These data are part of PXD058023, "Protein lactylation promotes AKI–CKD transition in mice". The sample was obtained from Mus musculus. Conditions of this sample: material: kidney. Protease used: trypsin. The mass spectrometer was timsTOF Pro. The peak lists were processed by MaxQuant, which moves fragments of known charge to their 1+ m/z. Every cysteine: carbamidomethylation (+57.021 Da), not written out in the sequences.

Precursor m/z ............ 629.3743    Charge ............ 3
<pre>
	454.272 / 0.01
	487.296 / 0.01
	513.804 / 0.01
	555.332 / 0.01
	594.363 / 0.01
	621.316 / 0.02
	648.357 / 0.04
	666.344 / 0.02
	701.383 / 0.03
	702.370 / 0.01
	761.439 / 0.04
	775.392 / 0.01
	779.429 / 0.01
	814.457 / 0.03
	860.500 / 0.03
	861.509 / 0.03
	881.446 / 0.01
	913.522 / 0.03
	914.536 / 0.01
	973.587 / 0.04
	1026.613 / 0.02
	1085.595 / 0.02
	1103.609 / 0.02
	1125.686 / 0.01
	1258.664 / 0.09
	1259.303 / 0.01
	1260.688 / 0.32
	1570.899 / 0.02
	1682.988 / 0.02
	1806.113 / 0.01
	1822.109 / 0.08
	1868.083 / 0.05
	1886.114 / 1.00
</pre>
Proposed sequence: RLLGNM[Oxidation]IVIVLGHHLGK
Confidence: 0.99
Molecular formula: C85H148N26O20S; Explained intensity: 65%; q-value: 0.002; Measured neutral mass: 1885.101 Da; Termini: one end was not made by the enzyme; Order taken from the database: R1-M6, G12-H13, H14-L15, G16-K17
Fragment assignments: 454.272: y4 | 487.296: y9^2 | 513.804: b9^2 | 648.357: y6 | 701.383: b6 | 761.439: y7 | 814.457: b7 | 860.500: y8 | 861.509: b16-18^2 | 913.522: b8 | 973.587: y9 | 1026.613: b9 | 1125.686: b10 | 1682.988: b15 | 1886.114: precursor